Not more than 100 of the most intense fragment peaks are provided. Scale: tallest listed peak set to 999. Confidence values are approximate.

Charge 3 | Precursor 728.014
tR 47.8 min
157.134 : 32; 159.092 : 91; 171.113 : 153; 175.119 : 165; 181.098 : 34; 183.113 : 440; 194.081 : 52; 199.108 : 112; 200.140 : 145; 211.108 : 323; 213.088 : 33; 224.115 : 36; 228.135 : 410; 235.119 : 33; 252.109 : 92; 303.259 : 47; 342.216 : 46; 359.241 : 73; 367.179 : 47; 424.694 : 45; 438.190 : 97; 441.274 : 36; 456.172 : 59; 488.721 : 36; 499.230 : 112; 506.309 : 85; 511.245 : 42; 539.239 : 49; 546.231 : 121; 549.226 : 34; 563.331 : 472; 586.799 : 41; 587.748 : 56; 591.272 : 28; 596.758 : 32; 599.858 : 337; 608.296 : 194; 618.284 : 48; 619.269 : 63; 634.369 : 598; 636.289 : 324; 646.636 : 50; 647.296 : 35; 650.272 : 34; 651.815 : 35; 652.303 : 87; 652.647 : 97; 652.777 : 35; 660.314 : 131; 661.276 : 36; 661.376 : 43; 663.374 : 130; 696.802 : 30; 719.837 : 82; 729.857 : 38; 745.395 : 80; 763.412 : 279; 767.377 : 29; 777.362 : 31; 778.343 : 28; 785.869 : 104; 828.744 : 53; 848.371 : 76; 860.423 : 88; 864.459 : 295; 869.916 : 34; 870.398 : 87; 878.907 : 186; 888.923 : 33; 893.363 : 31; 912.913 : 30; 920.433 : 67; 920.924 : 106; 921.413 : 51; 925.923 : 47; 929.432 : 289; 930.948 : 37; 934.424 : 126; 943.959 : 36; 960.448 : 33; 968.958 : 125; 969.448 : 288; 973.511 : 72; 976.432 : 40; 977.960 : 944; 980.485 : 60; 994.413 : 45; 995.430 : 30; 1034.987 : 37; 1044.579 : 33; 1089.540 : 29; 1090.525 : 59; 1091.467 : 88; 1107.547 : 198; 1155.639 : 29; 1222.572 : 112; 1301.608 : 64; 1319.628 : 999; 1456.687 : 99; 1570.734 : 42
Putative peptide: LNPTWNHPDQDTEAGFK[Propionyl]R
Estimated confidence: 0.90
Mods: propionylation on K17
Elemental formula: C96H140N28O31
Monoisotopic mass: 2181.0239 Da
Cleavages seen: 16 of 17
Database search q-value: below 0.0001
Protein: MYG1 exonuclease (MYG1, Q9HB07)
Protein positions: 202-219
Species: Homo sapiens
Peak identities:
mz,ion
175.12,y1
359.24,y2
506.31,y3
563.33,y4
634.37,y5
763.41,y6
864.46,y7
1107.55,y9
1222.57,y10
1319.63,y11
660.31,y11^2+
1456.69,y12
1570.73,y13
785.87,y13^2+
878.91,y14^2+
929.43,y15^2+
977.96,y16^2+
1034.99,y17^2+
228.14,b2
342.22,y2-NH3
745.40,y6-H2O
1089.54,y9-H2O
1090.53,y9-NH3
1301.61,y11-H2O
719.84,y12-H2O^2+
777.36,y13-NH3^2+
870.40,y14-NH3^2+
920.43,y15-H2O^2+
920.92,y15-NH3^2+
968.96,y16-H2O^2+
969.45,y16-NH3^2+
211.11,b2-NH3
200.14,a2
171.11,int. PT-CO
181.10,int. PT-H2O
199.11,int. PT
213.09,int. PD
224.12,int. NH-CO
235.12,int. HP
252.11,int. NH
438.19,int. WNH
456.17,int. PDQD
499.23,int. NPTW
539.24,int. TWNH
636.29,int. PTWNH
159.09,immonium W

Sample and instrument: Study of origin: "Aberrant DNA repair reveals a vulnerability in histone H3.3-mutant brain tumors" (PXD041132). Species: Homo sapiens. Recorded for this sample: strain: U2OS; material: cells (histone gel bands from total extract). Enzyme: trypsin. Instrument: Q Exactive HF, HCD.